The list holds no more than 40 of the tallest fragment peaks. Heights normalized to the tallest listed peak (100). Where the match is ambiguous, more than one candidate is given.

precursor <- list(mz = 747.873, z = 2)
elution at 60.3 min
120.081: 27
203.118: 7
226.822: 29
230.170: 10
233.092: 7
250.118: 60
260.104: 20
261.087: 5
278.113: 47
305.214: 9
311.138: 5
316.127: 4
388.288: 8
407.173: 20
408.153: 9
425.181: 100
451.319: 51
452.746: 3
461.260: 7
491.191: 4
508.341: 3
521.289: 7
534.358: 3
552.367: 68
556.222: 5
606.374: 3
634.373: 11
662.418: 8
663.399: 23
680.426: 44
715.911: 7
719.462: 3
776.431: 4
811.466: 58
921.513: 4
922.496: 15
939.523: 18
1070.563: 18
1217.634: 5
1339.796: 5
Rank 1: NYFMQMQTK[TMTpro]
Confidence in the match: 0.99
Modified residues: a TMTpro tag on K9
Chemical formula: C60[13C]7H104N14[15N]2O18S2
Theoretical neutral mass: 1493.7331 Da
Intensity explained: 85%
Backbone bonds with an ion: 7 of 8
From protein: HTH cro/C1-type domain-containing protein (Bd1885, Q6MLW8)
Protein positions: 189-197
Protein's organism: Bdellovibrio bacteriovorus
Stretches of unproven order: N1-Y2
Peaks accounted for: immonium F (120.081) | a2+ (250.118) | b2-H2O+ (260.104) | b2-NH3+ (261.087) | b2+ (278.113) | whole tag (305.214) | int(YF) (311.138) | b3-H2O+ (407.173) | b3-NH3+ (408.153) | b3+ (425.181) | y1+ (451.319) | y5-H2O++ (461.260) | y2-H2O+ (534.358) | y2+ (552.367) | b4+ (556.222) | y3-H2O+ (662.418) | y3-NH3+ (663.399) | y3+ (680.426) | y4+ (811.466) | y5-H2O+ (921.513) | y5-NH3+ (922.496) | y5+ (939.523) | y6+ (1070.563) | y7+ (1217.634)

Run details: The proteins had been digested by trypsin. Data acquired on Orbitrap Fusion Lumos.